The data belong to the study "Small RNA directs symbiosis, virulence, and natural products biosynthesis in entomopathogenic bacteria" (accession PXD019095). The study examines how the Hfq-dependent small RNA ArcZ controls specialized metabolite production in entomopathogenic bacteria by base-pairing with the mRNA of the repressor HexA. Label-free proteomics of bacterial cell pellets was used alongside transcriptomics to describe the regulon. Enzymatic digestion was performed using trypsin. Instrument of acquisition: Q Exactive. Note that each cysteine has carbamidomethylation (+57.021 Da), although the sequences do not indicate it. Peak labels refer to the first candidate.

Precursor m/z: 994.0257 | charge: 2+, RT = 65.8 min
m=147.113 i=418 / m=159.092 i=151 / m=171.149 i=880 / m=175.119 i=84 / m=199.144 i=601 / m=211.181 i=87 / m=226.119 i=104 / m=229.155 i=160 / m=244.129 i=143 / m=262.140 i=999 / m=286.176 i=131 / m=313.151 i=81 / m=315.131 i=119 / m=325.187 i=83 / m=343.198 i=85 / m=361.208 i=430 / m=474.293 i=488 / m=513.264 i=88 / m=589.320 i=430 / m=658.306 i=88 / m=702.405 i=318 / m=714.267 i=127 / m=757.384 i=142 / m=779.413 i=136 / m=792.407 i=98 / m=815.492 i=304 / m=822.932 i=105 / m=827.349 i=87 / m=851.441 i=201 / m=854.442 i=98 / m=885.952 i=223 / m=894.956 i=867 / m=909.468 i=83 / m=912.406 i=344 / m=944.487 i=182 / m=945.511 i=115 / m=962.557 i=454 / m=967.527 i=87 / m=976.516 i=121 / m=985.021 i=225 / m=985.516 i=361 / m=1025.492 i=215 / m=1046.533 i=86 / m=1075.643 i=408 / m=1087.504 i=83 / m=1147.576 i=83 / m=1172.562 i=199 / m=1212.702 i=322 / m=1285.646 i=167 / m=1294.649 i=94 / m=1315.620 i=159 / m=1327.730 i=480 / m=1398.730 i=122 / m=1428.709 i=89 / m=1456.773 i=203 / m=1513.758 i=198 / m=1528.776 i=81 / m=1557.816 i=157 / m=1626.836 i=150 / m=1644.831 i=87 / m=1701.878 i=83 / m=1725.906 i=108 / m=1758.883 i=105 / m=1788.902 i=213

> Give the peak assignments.
147.113 → y(1)
262.140 → y(2)
361.208 → y(3)
474.293 → y(4)
589.320 → y(5)
702.405 → y(6)
815.492 → y(7)
962.557 → y(8)
1075.643 → y(9)
1212.702 → y(10)
1327.730 → y(11)
1456.773 → y(12)
1557.816 → y(13)
779.413 → y(13) 2+
822.932 → y(14) 2+
1701.878 → y(15)
851.441 → y(15) 2+
1788.902 → y(16)
894.956 → y(16) 2+
944.487 → y(17) 2+
199.144 → b(2)
286.176 → b(3)
343.198 → b(4)
912.406 → b(9)
1025.492 → b(10)
1172.562 → b(11)
1285.646 → b(12)
1398.730 → b(13)
1513.758 → b(14)
757.384 → b(14) 2+
1626.836 → b(15)
1725.906 → b(16)
244.129 → y(2)-H2O
885.952 → y(16)-H2O 2+
325.187 → b(4)-H2O
171.149 → a(2)
985.021 → p-H2O 2+
985.516 → p-NH3 2+

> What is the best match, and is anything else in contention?
1) VVSGSTEN(deam)HLFLLDLVDK - firm

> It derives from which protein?
Serine hydroxymethyltransferase (glyA, Q7N216), residues 309 to 326.